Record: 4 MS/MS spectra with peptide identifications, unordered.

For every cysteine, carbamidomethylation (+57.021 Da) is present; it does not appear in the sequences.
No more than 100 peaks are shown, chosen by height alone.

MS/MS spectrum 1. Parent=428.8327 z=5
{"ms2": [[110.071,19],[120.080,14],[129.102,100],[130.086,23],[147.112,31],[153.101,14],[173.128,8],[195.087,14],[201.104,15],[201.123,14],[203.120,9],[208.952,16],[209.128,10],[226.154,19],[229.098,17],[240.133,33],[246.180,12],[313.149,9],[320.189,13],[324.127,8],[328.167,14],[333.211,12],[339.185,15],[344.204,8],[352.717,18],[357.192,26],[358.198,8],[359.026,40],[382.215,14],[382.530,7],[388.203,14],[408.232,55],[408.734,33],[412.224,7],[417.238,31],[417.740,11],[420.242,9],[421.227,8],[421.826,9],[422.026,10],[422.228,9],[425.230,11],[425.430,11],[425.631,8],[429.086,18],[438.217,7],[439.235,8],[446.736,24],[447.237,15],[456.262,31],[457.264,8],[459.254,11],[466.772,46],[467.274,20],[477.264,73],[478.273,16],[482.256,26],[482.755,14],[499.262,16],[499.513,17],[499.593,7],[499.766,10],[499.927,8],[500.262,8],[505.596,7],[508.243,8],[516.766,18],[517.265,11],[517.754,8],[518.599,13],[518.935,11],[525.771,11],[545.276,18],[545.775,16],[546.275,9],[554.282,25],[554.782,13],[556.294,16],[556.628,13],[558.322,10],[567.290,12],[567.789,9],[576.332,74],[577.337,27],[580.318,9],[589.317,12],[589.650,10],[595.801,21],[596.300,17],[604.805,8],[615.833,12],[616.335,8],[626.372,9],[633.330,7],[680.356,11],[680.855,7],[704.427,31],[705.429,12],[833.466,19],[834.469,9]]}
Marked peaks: 147.11 y1 +K, 246.18 y2 +V, 333.21 y3 +S, 420.24 y4 +S, 477.26 y5 +G, 576.33 y6 +V, 704.43 y7 +K, 352.72 y7^2+, 833.47 y8 +E, 417.24 y8^2+, 466.77 y9^2+ +V, 589.32 y12^2+ +SGT, 505.60 y15^3+ +HEA, 226.15 b2 +KP, 357.19 b3 +M, 456.26 b4 +V, 626.37 b6 +LG, 382.22 b7^2+ +H, 446.74 b8^2+ +E, 482.26 b9^2+ +A, 525.77 b10^2+ +S, 554.28 b11^2+ +G, 604.81 b12^2+ +T, 129.10 y1-H2O, 130.09 y1-NH3, 459.25 y5-H2O, 558.32 y6-H2O, 344.20 y7-NH3^2+, 408.23 y8-H2O^2+, 580.32 y12-H2O^2+, 615.83 y13-H2O^2+, 680.36 y14-H2O^2+, 209.13 b2-NH3, 339.19 b3-H2O, 439.24 b4-NH3, 516.77 b10-H2O^2+, 545.28 b11-H2O^2+, 595.80 b12-H2O^2+, 425.23 prec-H2O^5+, 425.43 prec-NH3^5+, 173.13 internal-TV-CO, 195.09 internal-GH, 201.10 internal-PM-CO, 201.12 internal-TV, 229.10 internal-PM, 324.13 internal-GHE, 328.17 internal-PMV, 110.07 imm(H), 358.20 b3 iso1, 408.73 y8-H2O^2+ iso1, 417.74 y8^2+ iso1, 425.63 prec-NH3^5+ iso1, 447.24 b8^2+ iso1, 457.26 b4 iso1, 467.27 y9^2+ iso1, 482.76 b9^2+ iso1, 517.27 b10-H2O^2+ iso1, 545.78 b11-H2O^2+ iso1, 546.28 b11-H2O^2+ iso2, 554.78 b11^2+ iso1, 577.34 y6 iso1, 596.30 b12-H2O^2+ iso1, 616.34 y13-H2O^2+ iso1, 680.86 y14-H2O^2+ iso1, 705.43 y7 iso1, 834.47 y8 iso1
Candidate peptides:
- KPMVLGHEASGTVEKVGSSVK (0.99)
Precursor mass error: -4.0 ppm

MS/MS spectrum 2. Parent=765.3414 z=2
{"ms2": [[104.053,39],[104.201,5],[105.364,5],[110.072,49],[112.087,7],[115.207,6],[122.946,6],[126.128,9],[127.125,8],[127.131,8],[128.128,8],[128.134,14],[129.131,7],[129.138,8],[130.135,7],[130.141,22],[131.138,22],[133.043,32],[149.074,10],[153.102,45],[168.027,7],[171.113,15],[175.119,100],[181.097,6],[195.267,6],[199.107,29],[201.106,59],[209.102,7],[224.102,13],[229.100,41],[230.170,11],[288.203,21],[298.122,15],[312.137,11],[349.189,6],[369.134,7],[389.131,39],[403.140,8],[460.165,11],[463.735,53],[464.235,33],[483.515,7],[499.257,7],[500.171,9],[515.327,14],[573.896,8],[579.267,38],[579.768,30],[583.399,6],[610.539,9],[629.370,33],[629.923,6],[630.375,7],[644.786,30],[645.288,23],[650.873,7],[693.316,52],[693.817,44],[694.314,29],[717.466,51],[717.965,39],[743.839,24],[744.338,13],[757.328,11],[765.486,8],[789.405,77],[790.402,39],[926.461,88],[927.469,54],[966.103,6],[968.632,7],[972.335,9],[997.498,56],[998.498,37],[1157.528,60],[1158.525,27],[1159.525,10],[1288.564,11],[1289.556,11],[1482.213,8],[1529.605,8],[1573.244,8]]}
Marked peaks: 175.12 y1 +R, 288.20 y2 +I, 515.33 y4 +QV, 629.37 y5 +N, 789.41 y6 +C, 926.46 y7 +H, 463.74 y7^2+, 997.50 y8 +A, 499.26 y8^2+, 1157.53 y9 +C, 579.27 y9^2+, 1288.56 y10 +M, 644.79 y10^2+, 693.32 y11^2+ +P, 224.10 b2-H2O, 201.11 internal-PM-CO, 209.10 internal-AH, 229.10 internal-PM, 369.13 internal-CAH, 389.13 internal-PMC, 403.14 internal-CNQ, 460.17 internal-PMCA, 500.17 internal-MCAH, 104.05 imm(M), 110.07 imm(H), 112.09 imm(R-NH3), 133.04 imm(C(cam)), 464.24 y7^2+ iso1, 579.77 y9^2+ iso1, 630.38 y5 iso1, 645.29 y10^2+ iso1, 693.82 y11^2+ iso1, 694.31 y11^2+ iso2, 790.40 y6 iso1, 927.47 y7 iso1, 998.50 y8 iso1, 1158.53 y9 iso1, 1159.53 y9 iso2
Candidate peptides:
- (+43.01)-TPMCAHCNQVIR (0.99)
Precursor mass error: -1.0 ppm

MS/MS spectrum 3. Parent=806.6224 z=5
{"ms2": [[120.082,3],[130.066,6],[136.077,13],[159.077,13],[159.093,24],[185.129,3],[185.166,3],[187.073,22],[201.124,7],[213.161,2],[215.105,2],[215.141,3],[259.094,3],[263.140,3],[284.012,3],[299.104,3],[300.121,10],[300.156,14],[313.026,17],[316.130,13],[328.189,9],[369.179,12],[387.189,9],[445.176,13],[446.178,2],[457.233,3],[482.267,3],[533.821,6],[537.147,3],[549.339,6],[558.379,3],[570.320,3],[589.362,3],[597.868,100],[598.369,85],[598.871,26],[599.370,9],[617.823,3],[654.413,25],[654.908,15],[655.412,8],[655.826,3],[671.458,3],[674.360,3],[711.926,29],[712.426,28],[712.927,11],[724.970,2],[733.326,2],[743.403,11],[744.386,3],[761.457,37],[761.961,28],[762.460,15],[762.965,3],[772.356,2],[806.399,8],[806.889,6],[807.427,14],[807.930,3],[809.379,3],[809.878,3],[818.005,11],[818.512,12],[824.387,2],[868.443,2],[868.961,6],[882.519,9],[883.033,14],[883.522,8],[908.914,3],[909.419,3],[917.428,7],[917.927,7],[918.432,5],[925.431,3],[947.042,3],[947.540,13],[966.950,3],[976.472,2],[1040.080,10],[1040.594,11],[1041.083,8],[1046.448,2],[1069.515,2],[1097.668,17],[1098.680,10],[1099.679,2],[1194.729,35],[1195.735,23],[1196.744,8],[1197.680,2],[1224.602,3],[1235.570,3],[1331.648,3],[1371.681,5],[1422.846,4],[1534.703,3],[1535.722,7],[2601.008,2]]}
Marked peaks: 558.38 y5, 671.46 y6 +L, 1097.67 y10, 549.34 y10^2+, 1194.73 y11 +P, 597.87 y11^2+, 654.41 y12^2+ +L, 1422.85 y13 +D, 711.93 y13^2+, 761.46 y14^2+ +V, 818.01 y15^2+ +L, 882.52 y16^2+ +E, 947.04 y17^2+ +E, 1040.08 y18^2+ +W, 1197.68 y21^2+ +ESV, 187.07 b2 +DA, 300.16 b3 +L, 387.19 b4 +S, 1224.60 b12, 1371.68 b13 +F, 1534.70 b14 +Y, 589.36 y11-NH3^2+, 369.18 b4-H2O, 482.27 b5-H2O, 809.38 b15-H2O^2+, 809.88 b15-NH3^2+, 917.43 b17-H2O^2+, 966.95 b18-H2O^2+, 159.08 a2, 185.13 internal-AL, 185.17 internal-LV-CO, 201.12 internal-LS, 213.16 internal-LV, 215.11 internal-VD, 259.09 internal-EE, 316.13 internal-WE, 328.19 internal-LVD, 445.18 internal-WEE, 457.23 internal-ELVD, 120.08 imm(F), 136.08 imm(Y), 159.09 imm(W), 446.18 internal-WEE iso1, 598.37 y11^2+ iso1, 598.87 y11^2+ iso2, 599.37 y11^2+ iso3, 712.43 y13^2+ iso1, 712.93 y13^2+ iso2, 761.96 y14^2+ iso1, 762.46 y14^2+ iso2, 762.97 y14^2+ iso3, 818.51 y15^2+ iso1, 917.93 b17-H2O^2+ iso1, 918.43 b17-H2O^2+ iso2, 1098.68 y10 iso1, 1099.68 y10 iso2, 1195.74 y11 iso1, 1196.74 y11 iso2
Candidate peptides:
- DALSISNAHTVDFYTESVWEELVDLPPETVLAALRK (0.99)
Precursor mass error: +8.4 ppm

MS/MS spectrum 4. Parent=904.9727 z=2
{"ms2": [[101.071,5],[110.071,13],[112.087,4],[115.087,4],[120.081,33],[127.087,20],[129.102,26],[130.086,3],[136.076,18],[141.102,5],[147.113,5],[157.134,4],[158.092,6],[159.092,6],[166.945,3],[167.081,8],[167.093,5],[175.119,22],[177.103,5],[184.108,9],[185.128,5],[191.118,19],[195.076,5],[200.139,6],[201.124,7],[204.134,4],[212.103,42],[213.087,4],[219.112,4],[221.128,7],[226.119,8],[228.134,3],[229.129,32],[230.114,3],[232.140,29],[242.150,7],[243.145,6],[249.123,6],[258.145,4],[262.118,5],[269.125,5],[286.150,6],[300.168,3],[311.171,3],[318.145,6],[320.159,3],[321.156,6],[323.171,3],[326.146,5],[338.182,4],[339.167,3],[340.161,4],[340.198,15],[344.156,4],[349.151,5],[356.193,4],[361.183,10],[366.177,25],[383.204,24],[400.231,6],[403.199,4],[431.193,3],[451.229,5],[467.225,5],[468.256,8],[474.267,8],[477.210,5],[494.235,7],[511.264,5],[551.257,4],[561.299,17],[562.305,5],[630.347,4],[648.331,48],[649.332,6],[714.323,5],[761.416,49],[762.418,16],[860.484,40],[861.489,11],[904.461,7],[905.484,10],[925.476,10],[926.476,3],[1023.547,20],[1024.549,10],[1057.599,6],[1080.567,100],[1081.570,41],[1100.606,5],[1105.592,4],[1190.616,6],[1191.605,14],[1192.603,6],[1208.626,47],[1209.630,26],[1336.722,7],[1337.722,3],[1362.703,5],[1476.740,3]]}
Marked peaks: 175.12 y1 +R, 232.14 y2 +G, 361.18 y3 +E, 474.27 y4 +I, 561.30 y5 +S, 648.33 y6 +S, 761.42 y7 +L, 860.48 y8 +V, 1023.55 y9 +Y, 1080.57 y10 +G, 1208.63 y11 +Q, 1336.72 y12 +K, 262.12 b2 +(+43.01)-AF, 158.09 y1-NH3, 344.16 y3-NH3, 1190.62 y11-H2O, 1191.61 y11-NH3, 184.11 internal-PN-CO, 201.12 internal-LS, 212.10 internal-PN, 243.15 internal-NK, 320.16 internal-GYV, 340.20 internal-PNK, 349.15 internal-QGY, 468.26 internal-PNKQ, 101.07 imm(Q), 112.09 imm(R-NH3), 120.08 imm(F), 136.08 imm(Y), 562.31 y5 iso1, 649.33 y6 iso1, 762.42 y7 iso1, 861.49 y8 iso1, 1024.55 y9 iso1, 1081.57 y10 iso1, 1192.60 y11-NH3 iso1, 1209.63 y11 iso1, 1337.72 y12 iso1
Candidate peptides:
- (+43.01)-AFPNKQGYVLSSIEGR (0.99)
Precursor mass error: +5.1 ppm

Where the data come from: Sample source (organism): Homo sapiens. enzyme=trypsin. Fragmentation was done with HCD.